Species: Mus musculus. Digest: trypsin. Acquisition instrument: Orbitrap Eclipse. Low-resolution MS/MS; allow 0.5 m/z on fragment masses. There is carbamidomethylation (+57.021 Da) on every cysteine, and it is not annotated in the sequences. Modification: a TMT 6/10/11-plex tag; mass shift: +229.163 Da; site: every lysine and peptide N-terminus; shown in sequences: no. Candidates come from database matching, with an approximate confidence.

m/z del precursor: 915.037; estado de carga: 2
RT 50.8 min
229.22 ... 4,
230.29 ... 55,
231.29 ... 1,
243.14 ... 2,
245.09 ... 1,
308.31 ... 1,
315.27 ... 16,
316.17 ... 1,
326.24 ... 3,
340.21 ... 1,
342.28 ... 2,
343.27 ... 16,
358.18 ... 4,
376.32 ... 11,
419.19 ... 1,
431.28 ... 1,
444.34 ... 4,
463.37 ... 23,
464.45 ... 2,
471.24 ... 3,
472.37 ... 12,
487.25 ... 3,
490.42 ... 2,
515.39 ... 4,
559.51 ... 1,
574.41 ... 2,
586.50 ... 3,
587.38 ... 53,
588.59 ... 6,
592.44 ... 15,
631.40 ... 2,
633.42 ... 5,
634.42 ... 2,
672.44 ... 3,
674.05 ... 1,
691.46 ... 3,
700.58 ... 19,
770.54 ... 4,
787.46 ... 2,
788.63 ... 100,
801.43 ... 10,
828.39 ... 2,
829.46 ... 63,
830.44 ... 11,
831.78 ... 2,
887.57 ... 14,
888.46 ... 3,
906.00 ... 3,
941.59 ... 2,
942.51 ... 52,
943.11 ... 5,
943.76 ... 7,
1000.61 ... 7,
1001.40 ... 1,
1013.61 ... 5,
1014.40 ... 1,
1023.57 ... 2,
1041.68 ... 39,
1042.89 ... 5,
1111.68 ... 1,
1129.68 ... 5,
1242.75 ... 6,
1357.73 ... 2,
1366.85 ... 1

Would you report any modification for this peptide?
No reportable modification.

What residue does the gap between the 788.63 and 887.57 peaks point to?
Gap: 98.94 | Match: valine (V) | Residue mass: 99.07

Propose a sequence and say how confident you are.
- IEDLELVPVESK (0.99)

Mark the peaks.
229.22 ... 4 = unknown,
230.29 ... 55 = unknown,
231.29 ... 1 = unknown,
243.14 ... 2 = unknown,
245.09 ... 1 = unknown,
308.31 ... 1 = unknown,
315.27 ... 16 = a1,
316.17 ... 1 = unknown,
326.24 ... 3 = unknown,
340.21 ... 1 = unknown,
342.28 ... 2 = unknown,
343.27 ... 16 = b1,
358.18 ... 4 = unknown,
376.32 ... 11 = y1,
419.19 ... 1 = unknown,
431.28 ... 1 = unknown,
444.34 ... 4 = unknown,
463.37 ... 23 = y2,
464.45 ... 2 = y2+i,
471.24 ... 3 = unknown,
472.37 ... 12 = b2,
487.25 ... 3 = unknown,
490.42 ... 2 = unknown,
515.39 ... 4 = unknown,
559.51 ... 1 = unknown,
574.41 ... 2 = y3-18,
586.50 ... 3 = unknown,
587.38 ... 53 = b3,
588.59 ... 6 = unknown,
592.44 ... 15 = y3,
631.40 ... 2 = unknown,
633.42 ... 5 = unknown,
634.42 ... 2 = unknown,
672.44 ... 3 = a4,
674.05 ... 1 = unknown,
691.46 ... 3 = y4,
700.58 ... 19 = b4,
770.54 ... 4 = y5-18,
787.46 ... 2 = unknown,
788.63 ... 100 = y5,
801.43 ... 10 = a5,
828.39 ... 2 = unknown,
829.46 ... 63 = b5,
830.44 ... 11 = b5+i,
831.78 ... 2 = unknown,
887.57 ... 14 = y6,
888.46 ... 3 = y6+i,
906.00 ... 3 = prec-18(2+),
941.59 ... 2 = unknown,
942.51 ... 52 = b6,
943.11 ... 5 = unknown,
943.76 ... 7 = unknown,
1000.61 ... 7 = y7,
1001.40 ... 1 = unknown,
1013.61 ... 5 = a7,
1014.40 ... 1 = unknown,
1023.57 ... 2 = unknown,
1041.68 ... 39 = b7,
1042.89 ... 5 = unknown,
1111.68 ... 1 = y8-18,
1129.68 ... 5 = y8,
1242.75 ... 6 = y9,
1357.73 ... 2 = y10,
1366.85 ... 1 = b10

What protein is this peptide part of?
Villin-1 (Vil1, Q62468), residues 405 to 416.